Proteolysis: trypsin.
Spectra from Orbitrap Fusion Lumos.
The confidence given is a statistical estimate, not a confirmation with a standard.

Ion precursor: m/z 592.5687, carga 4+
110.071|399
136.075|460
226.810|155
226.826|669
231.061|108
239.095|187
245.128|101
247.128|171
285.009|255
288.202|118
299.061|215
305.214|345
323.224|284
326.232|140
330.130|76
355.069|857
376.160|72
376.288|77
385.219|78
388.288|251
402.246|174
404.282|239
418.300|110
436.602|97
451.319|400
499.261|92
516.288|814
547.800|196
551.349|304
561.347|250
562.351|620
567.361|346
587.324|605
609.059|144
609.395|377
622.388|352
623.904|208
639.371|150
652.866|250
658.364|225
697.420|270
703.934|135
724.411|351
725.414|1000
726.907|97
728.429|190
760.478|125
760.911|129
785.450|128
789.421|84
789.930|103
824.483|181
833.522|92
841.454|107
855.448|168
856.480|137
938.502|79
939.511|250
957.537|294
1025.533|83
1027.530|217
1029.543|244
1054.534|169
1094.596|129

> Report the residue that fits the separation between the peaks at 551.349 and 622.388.
They sit 71.039 apart, and that matches alanine (A) (residue mass 71.037).

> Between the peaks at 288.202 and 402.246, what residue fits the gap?
Gap 114.044: asparagine (N), residue mass 114.043.

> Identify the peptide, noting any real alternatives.
#1 [TMTpro]-VFAYATHPIFSGNAANNLR 0.99

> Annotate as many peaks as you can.
288.202 (y2), 402.246 (y3), 516.288 (y4), 587.324 (y5), 658.364 (y6), 404.282 (b1), 551.349 (b2), 622.388 (b3), 785.450 (b4), 856.480 (b5), 957.537 (b6), 1094.596 (b7), 547.800 (b7(2+)), 652.866 (b9(2+)), 855.448 (b13(2+)), 385.219 (y3-NH3), 499.261 (y4-NH3), 760.911 (b11-H2O(2+)), 789.421 (b12-H2O(2+)), 376.288 (a1), 110.071 (imm H), 136.075 (imm Y), 305.214 (tag ion), 789.930 (b12-H2O(2+) 13C)